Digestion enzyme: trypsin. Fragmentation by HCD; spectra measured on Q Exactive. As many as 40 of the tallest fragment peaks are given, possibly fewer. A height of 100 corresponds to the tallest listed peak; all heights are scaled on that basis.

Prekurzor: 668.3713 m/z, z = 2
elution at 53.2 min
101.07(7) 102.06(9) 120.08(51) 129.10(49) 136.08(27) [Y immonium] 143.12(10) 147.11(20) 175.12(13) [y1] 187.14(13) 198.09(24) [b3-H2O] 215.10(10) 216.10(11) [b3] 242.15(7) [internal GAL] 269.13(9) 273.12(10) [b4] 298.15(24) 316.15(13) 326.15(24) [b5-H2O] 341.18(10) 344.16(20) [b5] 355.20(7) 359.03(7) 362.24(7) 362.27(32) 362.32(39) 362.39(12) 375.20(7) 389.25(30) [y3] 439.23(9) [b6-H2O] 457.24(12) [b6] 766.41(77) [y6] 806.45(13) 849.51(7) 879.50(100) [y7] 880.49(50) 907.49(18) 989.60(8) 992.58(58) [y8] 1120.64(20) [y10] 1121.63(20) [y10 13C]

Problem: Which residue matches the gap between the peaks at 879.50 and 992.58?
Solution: A difference of 113.08 is observed; it matches leucine or isoleucine (L/I), residue mass 113.08.

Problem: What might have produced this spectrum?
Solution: GSAGALLVYDITR
Assignment confidence: high

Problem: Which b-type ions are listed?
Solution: b3, b4, b5 and b6.

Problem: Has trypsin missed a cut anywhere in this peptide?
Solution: No.